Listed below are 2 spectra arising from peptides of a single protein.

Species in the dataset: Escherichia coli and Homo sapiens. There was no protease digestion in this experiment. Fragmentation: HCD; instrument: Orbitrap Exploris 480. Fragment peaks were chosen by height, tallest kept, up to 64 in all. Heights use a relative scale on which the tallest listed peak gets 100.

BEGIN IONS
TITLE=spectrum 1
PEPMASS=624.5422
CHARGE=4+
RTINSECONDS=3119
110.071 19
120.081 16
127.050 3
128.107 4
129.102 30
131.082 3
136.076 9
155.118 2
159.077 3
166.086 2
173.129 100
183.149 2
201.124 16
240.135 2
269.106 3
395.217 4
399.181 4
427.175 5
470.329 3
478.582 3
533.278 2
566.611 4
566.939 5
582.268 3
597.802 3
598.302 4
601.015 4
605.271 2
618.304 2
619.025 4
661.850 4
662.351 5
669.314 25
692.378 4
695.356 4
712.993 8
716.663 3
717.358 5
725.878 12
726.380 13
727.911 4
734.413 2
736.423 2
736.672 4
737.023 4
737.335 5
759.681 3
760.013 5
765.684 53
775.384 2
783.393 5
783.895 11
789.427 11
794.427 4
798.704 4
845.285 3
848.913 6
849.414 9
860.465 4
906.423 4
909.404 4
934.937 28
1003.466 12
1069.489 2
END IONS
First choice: TVSAMHGDMDQKERDVIMREF
Match confidence: 99%
Alternative assignments: none
Assigned peaks:
imm(H) 110.07
imm(F) 120.08
int SA-CO 131.08
int SA 159.08
y1+ 166.09
a2+ 173.13
b2+ 201.12
int MH 269.11
int SAMH 427.18
y8++ 533.28
y4+ 582.27
y9++ 597.80
y9++ iso1 598.30
y10++ 661.85
y10++ iso1 662.35
y16+++ 669.31
y5+ 695.36
y17+++ 712.99
y11-NH3++ 717.36
y11++ 725.88
y11++ iso1 726.38
y18+++ 736.67
y19+++ 765.68
y12++ 783.39
y6+ 794.43
y20+++ 798.70
y13++ 848.91
y13++ iso1 849.41
y14++ 906.42
y15++ 934.94
y16++ 1003.47

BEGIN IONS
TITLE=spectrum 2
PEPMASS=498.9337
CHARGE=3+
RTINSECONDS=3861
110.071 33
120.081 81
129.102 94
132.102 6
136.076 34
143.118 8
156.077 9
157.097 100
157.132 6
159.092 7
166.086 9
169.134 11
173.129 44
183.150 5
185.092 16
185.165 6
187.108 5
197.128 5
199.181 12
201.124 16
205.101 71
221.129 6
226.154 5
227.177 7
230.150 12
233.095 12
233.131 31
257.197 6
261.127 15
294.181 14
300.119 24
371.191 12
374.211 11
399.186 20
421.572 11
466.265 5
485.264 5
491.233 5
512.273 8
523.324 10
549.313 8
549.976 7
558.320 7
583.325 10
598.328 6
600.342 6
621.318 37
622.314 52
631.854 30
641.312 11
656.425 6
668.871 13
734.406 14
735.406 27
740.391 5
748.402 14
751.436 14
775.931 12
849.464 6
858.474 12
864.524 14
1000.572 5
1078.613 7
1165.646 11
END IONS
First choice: TMPSDVLEVTKKF
Match confidence: 99%
Alternative assignments: none
Assigned peaks:
imm(F) 120.08
y1+ 166.09
a2+ 205.10
b2+ 233.10
y2+ 294.18
int PSD 300.12
int PSDV 399.19
y11+++ 421.57
int PSDVL 512.27
y4+ 523.32
y10++ 583.33
y11++ 631.85
int PSDVLE 641.31
y6-NH3+ 734.41
y6+ 751.44
y7+ 864.52
y9+ 1078.61
y10+ 1165.65

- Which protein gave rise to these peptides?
  Eukaryotic initiation factor 4A-I (EIF4A1, P60842, Homo sapiens).

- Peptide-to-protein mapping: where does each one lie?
  TMPSDVLEVTKKF (215-227), TVSAMHGDMDQKERDVIMREF (298-318).

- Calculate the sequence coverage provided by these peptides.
  34 of 406 amino acid residues (8%).